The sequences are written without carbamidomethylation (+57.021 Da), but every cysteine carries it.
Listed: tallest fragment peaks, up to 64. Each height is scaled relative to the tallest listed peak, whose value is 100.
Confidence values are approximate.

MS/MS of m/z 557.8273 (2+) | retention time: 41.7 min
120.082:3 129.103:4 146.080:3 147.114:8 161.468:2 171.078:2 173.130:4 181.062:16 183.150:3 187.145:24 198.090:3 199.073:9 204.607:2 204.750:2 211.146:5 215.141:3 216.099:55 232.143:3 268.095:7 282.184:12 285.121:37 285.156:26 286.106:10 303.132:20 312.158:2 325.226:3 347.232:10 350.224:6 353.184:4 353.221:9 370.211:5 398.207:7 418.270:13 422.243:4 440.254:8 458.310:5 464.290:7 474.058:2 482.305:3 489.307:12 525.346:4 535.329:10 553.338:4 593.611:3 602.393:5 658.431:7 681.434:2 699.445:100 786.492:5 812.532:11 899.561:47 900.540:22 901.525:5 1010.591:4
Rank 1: SQSLPLAASLK (firm)
Modifications: none
Molecular formula: C49H87N13O16
Mass error: +0.6 ppm
Intensity explained: 68%
Cleavages seen: 8 of 10
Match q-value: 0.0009
Neutral mass: 1113.640 Da
Residues the ladder does not order: S1-Q2, S9-L10
Labelled peaks:
147.114  y1 +K
347.232  y3 +SL
418.270  y4 +A
489.307  y5 +A
602.393  y6 +L
699.445  y7 +P
350.224  y7(2+)
812.532  y8 +L
899.561  y9 +S
216.099  b2 +SQ
303.132  b3 +S
129.103  y1-H2O
681.434  y7-H2O
1010.591  y10-NH3
198.090  b2-H2O
199.073  b2-NH3
285.121  b3-H2O
286.106  b3-NH3
398.207  b4-H2O
183.150  int. LP-CO
211.146  int. LP
282.184  int. PLA
353.221  int. PLAA
440.254  int. PLAAS
553.338  int. PLAASL

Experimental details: Proteolysis was carried out with trypsin. The spectra come from Orbitrap Exploris 480, and fragmentation was by HCD.